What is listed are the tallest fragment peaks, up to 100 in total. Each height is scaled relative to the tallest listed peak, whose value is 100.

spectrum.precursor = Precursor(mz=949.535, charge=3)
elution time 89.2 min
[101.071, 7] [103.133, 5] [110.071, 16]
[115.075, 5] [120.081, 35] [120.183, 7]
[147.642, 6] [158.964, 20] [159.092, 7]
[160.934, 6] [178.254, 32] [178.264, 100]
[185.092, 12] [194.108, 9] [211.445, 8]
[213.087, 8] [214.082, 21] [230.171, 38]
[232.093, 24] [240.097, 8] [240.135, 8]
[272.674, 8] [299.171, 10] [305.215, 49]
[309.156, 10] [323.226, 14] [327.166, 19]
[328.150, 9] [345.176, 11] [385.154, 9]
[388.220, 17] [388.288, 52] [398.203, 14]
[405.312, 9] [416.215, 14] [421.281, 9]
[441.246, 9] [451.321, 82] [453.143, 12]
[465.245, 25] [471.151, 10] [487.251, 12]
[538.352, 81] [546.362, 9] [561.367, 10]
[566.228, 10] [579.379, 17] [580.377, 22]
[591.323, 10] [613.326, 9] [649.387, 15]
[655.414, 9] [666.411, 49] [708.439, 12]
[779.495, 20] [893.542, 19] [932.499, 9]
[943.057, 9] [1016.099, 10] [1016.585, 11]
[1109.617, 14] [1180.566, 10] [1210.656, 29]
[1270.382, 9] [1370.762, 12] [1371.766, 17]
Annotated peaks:
  451.32 y1 +K[+304.2071]
  538.35 y2 +S
  666.41 y3 +Q
  779.50 y4 +L
  893.54 y5 +N
  1109.62 y7 +SE
  1210.66 y8 +T
  1016.10 y12^2
  232.09 b3 +SGS
  345.18 b4 +L
  416.22 b5 +A
  487.25 b6 +A
  649.39 y3-NH3
  1371.77 y20-NH3^2
  214.08 b3-H2O
  327.17 b4-H2O
  398.20 b5-H2O
  388.22 a5
  561.37 internal K[+304.2071]Q
  580.38 internal FK[+304.2071]
  708.44 internal FK[+304.2071]Q
  101.07 imm. Q
  120.08 imm. F
  305.22 intact tag
Interpretation: SGSLAAESIFK[+304.2071]QLTSENLQSK[+304.2071] - 0.99
Formula: C112[13C]14H210N28[15N]4O41; Protein: Electron transfer flavoprotein-ubiquinone oxidoreductase, mitochondrial (Etfdh, Q921G7); Residues: 405-425; Taxon: Mus musculus; Measured neutral mass: 2845.583 Da; Order taken from the database: S1-S3, E7-I9, F10-L13, S15-E16

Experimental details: The sample analysed here came from Mus musculus. The peptides result from digestion with trypsin. Spectra were recorded on Orbitrap Fusion Lumos using HCD fragmentation.